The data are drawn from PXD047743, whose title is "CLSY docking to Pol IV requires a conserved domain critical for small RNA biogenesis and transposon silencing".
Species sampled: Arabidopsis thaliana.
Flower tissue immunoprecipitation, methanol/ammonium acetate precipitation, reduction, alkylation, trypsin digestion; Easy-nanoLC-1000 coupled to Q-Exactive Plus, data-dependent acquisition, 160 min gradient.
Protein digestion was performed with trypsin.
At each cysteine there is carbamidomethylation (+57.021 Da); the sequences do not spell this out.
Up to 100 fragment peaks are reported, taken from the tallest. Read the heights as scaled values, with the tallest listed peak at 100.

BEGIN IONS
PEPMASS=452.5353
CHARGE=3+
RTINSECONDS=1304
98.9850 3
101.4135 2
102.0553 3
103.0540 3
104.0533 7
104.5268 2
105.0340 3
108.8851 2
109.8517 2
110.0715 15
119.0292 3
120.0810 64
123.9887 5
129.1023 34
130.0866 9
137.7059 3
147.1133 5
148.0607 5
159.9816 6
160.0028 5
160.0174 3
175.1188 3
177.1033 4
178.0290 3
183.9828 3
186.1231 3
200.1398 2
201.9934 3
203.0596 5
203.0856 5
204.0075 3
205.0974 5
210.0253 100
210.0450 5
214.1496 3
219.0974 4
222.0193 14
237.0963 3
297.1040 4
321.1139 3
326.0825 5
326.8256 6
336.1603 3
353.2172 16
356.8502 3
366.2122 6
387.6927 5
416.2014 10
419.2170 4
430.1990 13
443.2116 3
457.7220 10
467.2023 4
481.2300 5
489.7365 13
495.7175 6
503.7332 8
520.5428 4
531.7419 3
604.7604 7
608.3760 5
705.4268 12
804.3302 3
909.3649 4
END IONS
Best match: FGGGKHGGGGGHMAE
Chance of being right: 0.90
Elemental formula: C56H82N20O18S | Calculated mass: 1354.5837 Da | Matched intensity: 24% | Cleavages seen: 6 of 14 | Neutral mass: 1354.584 Da | Order not shown by the fragments: G3-K5, H6-H12
Fragment ions: 120.0810 [immonium F] | 110.0715 [immonium H] | 503.7332 [b12++] | 604.7604 [y14++] | 104.0533 [immonium M] | 148.0607 [y1+] | 205.0974 [b2+] | 177.1033 [a2+] | 219.0974 [y2+] | 909.3649 [y10+] | 102.0553 [immonium E]